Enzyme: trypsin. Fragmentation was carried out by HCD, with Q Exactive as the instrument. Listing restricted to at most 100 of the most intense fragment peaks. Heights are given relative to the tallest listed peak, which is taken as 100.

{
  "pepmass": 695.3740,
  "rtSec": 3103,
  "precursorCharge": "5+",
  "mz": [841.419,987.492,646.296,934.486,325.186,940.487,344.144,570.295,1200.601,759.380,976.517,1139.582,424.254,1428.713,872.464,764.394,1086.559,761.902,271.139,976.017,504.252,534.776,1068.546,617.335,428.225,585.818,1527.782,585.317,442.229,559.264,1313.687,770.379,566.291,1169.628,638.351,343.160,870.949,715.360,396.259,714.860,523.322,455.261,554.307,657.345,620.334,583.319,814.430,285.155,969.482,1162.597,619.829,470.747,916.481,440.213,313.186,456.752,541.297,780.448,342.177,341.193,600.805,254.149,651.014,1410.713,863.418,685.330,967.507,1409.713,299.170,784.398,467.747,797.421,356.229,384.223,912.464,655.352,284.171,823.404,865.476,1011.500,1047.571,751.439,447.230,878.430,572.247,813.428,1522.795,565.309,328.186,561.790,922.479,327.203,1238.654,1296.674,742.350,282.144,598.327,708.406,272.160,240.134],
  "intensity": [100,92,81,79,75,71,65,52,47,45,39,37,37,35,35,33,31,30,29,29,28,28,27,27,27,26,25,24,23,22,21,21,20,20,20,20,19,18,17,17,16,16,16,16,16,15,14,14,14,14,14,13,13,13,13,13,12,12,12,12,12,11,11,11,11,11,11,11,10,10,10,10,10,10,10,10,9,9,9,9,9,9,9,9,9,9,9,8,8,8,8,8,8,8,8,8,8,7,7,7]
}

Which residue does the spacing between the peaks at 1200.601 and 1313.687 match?
The gap equals 113.086 and corresponds to leucine or isoleucine (L/I), which has a residue mass of 113.084.

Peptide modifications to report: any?
Negative.

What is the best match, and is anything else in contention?
GVIFHTDAVQAVGNIPINVVDLNVDLLSMSGHK
P(correct): 99%

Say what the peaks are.
int. VGN = 271.14; y2 = 284.17; int. GNI = 285.16; int. AVQ = 299.17; int. NVV = 313.19; int. NIP = 325.19; int. INV = 327.20; int. VDL = 328.19; y3 = 341.19; int. AVGN = 342.18; int. DLN = 343.16; int. VGNI = 384.22; int. PINV = 424.25; y4 = 428.23; int. VDLN = 442.23; b9++ = 470.75; int. PINVV = 523.32; b10++ = 534.78; b5 = 554.31; y5 = 559.26; b11++ = 570.30; y11++ = 600.81; b12++ = 619.83; b12++ iso1 = 620.33; int. PINVVD = 638.35; y6 = 646.30; y18+++ = 651.01; b6 = 655.35; y12++ = 657.35; y13++ = 714.86; y13++ iso1 = 715.36; y7-NH3 = 742.35; y7 = 759.38; b15++ = 761.90; y14++ = 764.39; b7 = 770.38; a8 = 813.43; b8-H2O = 823.40; b8 = 841.42; y16++ = 870.95; y8 = 872.46; b9-H2O = 922.48; b9 = 940.49; y18-NH3++ = 967.51; y9-H2O = 969.48; y18++ = 976.02; y18++ iso1 = 976.52; y9 = 987.49; b10 = 1068.55; y10 = 1086.56; b11 = 1139.58; y11 = 1200.60; b12 = 1238.65; y12 = 1313.69; b14 = 1409.71; y13-H2O = 1410.71; y13 = 1428.71; b15 = 1522.80; y14 = 1527.78

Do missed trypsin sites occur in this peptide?
No.